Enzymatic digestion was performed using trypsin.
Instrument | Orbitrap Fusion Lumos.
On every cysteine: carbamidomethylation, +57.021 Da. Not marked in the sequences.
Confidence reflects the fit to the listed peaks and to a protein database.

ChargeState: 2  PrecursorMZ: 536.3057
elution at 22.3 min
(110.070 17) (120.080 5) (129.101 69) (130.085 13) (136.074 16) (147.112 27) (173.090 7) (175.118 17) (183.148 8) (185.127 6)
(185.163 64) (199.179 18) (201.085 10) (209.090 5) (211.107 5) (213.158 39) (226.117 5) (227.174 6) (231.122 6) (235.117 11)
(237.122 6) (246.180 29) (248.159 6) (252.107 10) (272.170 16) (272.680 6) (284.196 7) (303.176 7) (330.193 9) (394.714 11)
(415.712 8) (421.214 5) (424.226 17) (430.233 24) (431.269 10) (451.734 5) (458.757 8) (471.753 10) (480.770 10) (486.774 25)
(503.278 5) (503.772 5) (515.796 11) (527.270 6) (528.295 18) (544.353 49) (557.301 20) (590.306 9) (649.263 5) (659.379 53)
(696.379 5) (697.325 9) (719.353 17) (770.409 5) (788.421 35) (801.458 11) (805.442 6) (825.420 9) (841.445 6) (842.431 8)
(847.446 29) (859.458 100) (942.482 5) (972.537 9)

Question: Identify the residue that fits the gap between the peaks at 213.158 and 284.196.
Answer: They sit 71.038 apart, and that matches alanine (A) (residue mass 71.037).

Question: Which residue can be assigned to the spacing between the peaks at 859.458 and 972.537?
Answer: A gap of 113.079 fits leucine or isoleucine (L/I), residue mass 113.084.

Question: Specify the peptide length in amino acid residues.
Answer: 9 residues in total.

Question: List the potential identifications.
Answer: VLAEN[+0.9840]LKQR
Confidence in the match: 99%

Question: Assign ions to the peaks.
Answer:
- y7, 859.458
- a2, 185.163
- y5, 659.379
- y4, 544.353
- b2, 213.158
- y6, 788.421
- y8++, 486.774
- y7++, 430.233
- y1, 175.118
- y6++, 394.714
- int(AE), 201.085
- y3, 431.269
- y8, 972.537
- y5++, 330.193
- y7-NH3, 842.431
- y2, 303.176
- int(AE-CO), 173.090
- b3, 284.196
- y4++, 272.680
- int(LA), 185.127
- y7-H2O, 841.445
- y6-H2O, 770.409

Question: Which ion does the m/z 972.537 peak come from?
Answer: The peak at m/z 972.537 is the ion y8, which here means the last 8 residues (LAENLKQR), charge 1+.

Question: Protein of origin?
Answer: Large ribosomal subunit protein bL9 (rplI, A5FE75), residues 46 to 54.

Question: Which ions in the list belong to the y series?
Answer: y1, y2, y3, y4, y5, y6, y7 and y8.

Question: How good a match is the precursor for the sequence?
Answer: The m/z calculates to 536.3115, so the error is -10.8 ppm.